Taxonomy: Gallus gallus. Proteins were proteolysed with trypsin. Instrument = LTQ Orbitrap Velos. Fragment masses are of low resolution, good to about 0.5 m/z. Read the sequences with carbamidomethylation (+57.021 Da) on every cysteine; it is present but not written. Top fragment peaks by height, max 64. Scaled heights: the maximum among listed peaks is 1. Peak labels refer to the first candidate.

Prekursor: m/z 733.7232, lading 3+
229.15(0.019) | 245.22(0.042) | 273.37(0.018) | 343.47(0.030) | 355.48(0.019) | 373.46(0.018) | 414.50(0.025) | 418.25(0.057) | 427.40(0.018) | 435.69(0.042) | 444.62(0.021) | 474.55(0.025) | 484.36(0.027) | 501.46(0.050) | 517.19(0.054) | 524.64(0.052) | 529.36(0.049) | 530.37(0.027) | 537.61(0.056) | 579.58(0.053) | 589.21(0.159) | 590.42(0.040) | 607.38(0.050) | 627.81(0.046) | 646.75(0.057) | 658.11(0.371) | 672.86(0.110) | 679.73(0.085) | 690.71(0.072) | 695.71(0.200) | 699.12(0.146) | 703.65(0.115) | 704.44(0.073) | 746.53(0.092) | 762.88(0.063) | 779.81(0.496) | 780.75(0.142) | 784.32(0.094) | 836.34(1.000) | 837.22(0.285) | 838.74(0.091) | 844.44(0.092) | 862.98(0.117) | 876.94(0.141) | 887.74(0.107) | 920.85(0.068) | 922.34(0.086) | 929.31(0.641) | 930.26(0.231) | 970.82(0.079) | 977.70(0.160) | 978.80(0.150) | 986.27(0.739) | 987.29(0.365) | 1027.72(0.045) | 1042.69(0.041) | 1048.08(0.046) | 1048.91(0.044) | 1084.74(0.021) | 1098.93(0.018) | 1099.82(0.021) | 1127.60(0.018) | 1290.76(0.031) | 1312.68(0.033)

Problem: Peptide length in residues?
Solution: 18 residues long.

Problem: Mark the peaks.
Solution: 501.46 y4, 887.74 y7, 537.61 y9++, 672.86 y11++, 779.81 y13++, 836.34 y14++, 929.31 y15++, 986.27 y16++, 658.11 y16+++, 1042.69 y17++, 695.71 y17+++, 229.15 b2, 529.36 b4, 1312.68 b11, 970.82 b16++, 484.36 y4-NH3

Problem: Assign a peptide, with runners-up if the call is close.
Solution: DLNWINVRDADEAWKLLK
Certainty: firm, 99%
Runners-up: none

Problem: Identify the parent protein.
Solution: Kinesin-like protein (KIF20A, A0A8V0Y8C8), residues 378 to 395 (other genes whose proteins hold it: 1).

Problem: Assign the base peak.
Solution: The ion at m/z 836.34 is y14++, corresponding to the last 14 residues (INVRDADEAWKLLK), charge 2+.

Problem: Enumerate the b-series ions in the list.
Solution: b2, b4, b11 and b16.

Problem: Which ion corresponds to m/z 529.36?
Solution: m/z 529.36, ion b4, the first 4 residues (DLNW), charge 1+.